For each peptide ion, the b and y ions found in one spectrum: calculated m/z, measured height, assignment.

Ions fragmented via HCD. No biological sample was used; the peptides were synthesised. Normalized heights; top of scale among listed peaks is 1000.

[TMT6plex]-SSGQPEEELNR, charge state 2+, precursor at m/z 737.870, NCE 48
- 175.119 | 880 (y_1);
- 289.162 | 140 (y_2);
- 317.202 | 360 (b_1);
- 402.246 | 280 (y_3);
- 404.234 | 250 (b_2);
- 461.256 | 480 (b_3);
- 531.289 | 210 (y_4);
- 589.314 | 1000 (b_4);
- 660.331 | 120 (y_5);
- 815.410 | 180 (b_6);
- 886.427 | 110 (y_7);
- 944.452 | 110 (b_7);
- 1073.495 | 70 (b_8)

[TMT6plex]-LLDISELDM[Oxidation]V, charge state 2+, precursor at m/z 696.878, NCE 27
- 265.122 | 520 (y_2);
- 380.149 | 380 (y_3);
- 493.233 | 100 (y_4);
- 571.365 | 220 (b_3);
- 684.449 | 460 (b_4);
- 771.481 | 330 (b_5);
- 900.524 | 1000 (b_6);
- 1013.608 | 500 (b_7);
- 1128.635 | 540 (b_8)

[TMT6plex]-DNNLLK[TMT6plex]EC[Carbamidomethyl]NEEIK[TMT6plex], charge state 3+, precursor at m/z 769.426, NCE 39
- 345.197 | 700 (b_1);
- 376.276 | 1000 (y_1);
- 431.248 | 120 (y_5²⁺);
- 459.240 | 280 (b_2);
- 489.360 | 490 (y_2);
- 573.283 | 680 (b_3);
- 578.858 | 290 (b_6²⁺);
- 618.402 | 250 (y_3);
- 643.379 | 180 (b_7²⁺);
- 686.367 | 560 (b_4);
- 723.395 | 90 (b_8²⁺);
- 747.445 | 190 (y_4);
- 754.413 | 200 (y_8²⁺);
- 780.416 | 160 (b_9²⁺);
- 799.451 | 390 (b_5);
- 810.955 | 110 (y_9²⁺);
- 844.938 | 200 (b_10²⁺);
- 861.488 | 120 (y_5);
- 909.459 | 310 (b_11²⁺);
- 924.519 | 60 (y_11²⁺);
- 966.001 | 90 (b_12²⁺);
- 981.540 | 90 (y_12²⁺);
- 1021.519 | 150 (y_6);
- 1150.561 | 160 (y_7)

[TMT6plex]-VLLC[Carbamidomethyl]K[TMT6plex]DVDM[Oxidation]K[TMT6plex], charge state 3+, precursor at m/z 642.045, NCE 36
- 329.239 | 590 (b_1);
- 376.276 | 200 (y_1);
- 442.323 | 320 (b_2);
- 523.311 | 190 (y_2);
- 536.851 | 110 (b_5²⁺);
- 555.407 | 210 (b_3);
- 594.365 | 1000 (b_6²⁺);
- 605.349 | 30 (y_6²⁺);
- 638.338 | 50 (y_3);
- 643.899 | 150 (b_7²⁺);
- 685.365 | 50 (y_7²⁺);
- 701.412 | 910 (b_8²⁺);
- 715.437 | 60 (b_4);
- 737.406 | 90 (y_4);
- 741.907 | 60 (y_8²⁺);
- 774.930 | 40 (b_9²⁺);
- 798.449 | 120 (y_9²⁺);
- 1187.722 | 30 (b_6);
- 1401.818 | 30 (b_8)

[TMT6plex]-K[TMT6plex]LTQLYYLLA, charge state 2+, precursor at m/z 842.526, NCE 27
- 203.139 | 20 (y_2);
- 521.855 | 70 (b_5²⁺);
- 603.387 | 240 (b_6²⁺);
- 684.918 | 670 (b_7²⁺);
- 741.460 | 1000 (b_8²⁺);
- 798.002 | 400 (b_9²⁺);
- 1042.703 | 20 (b_5);
- 1205.766 | 30 (b_6);
- 1368.829 | 20 (b_7)

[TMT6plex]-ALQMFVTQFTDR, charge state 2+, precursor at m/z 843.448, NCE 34
- 175.119 | 1000 (y_1);
- 290.146 | 30 (y_2);
- 301.207 | 580 (b_1);
- 391.194 | 70 (y_3);
- 414.291 | 410 (b_2);
- 538.262 | 90 (y_4);
- 542.350 | 450 (b_3);
- 666.321 | 40 (y_5);
- 673.390 | 360 (b_4);
- 767.368 | 140 (y_6);
- 820.459 | 440 (b_5);
- 866.437 | 160 (y_7);
- 919.527 | 310 (b_6);
- 1013.505 | 220 (y_8);
- 1020.575 | 100 (b_7);
- 1144.546 | 260 (y_9);
- 1148.634 | 80 (b_8);
- 1272.604 | 230 (y_10);
- 1295.702 | 60 (b_9);
- 1385.688 | 280 (y_11);
- 1511.777 | 200 (b_11)

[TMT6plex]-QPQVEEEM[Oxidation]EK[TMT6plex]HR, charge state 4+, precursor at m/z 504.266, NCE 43
- 175.119 | 180 (y_1);
- 312.178 | 40 (y_2);
- 335.222 | 70 (y_3²⁺);
- 358.229 | 1000 (b_1);
- 399.743 | 40 (y_4²⁺);
- 455.282 | 60 (b_2);
- 473.261 | 10 (y_5²⁺);
- 537.782 | 20 (y_6²⁺);
- 583.340 | 200 (b_3);
- 602.303 | 40 (y_7²⁺);
- 666.824 | 50 (y_8²⁺);
- 682.409 | 20 (b_4);
- 716.359 | 20 (y_9²⁺)